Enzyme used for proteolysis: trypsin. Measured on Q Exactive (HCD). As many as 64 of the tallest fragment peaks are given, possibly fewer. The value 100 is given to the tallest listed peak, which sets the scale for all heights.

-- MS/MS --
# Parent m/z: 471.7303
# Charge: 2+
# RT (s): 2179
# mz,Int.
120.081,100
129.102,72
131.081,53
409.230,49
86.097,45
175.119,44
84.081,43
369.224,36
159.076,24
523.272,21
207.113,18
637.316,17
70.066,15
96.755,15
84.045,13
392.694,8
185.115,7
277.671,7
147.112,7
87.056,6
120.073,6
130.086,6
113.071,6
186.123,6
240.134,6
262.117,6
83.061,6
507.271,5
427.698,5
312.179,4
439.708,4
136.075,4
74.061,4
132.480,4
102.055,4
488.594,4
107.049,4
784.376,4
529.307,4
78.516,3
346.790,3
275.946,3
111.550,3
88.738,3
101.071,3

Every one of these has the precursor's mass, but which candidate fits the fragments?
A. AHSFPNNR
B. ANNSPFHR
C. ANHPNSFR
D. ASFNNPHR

Option: D; peptide: ASFNNPHR. The matched b and y ions number 1 for A, 2 for B, 2 for C and 8 for D.

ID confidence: high
Identified fragments:
m/z 70.066: immonium P
m/z 87.056: immonium N
m/z 120.081: immonium F
m/z 131.081: a2
m/z 159.076: b2
m/z 175.119: y1
m/z 262.117: internal FN
m/z 312.179: y2
m/z 392.694: y6++
m/z 409.230: y3
m/z 427.698: y7-NH3++
m/z 523.272: y4
m/z 637.316: y5
m/z 784.376: y6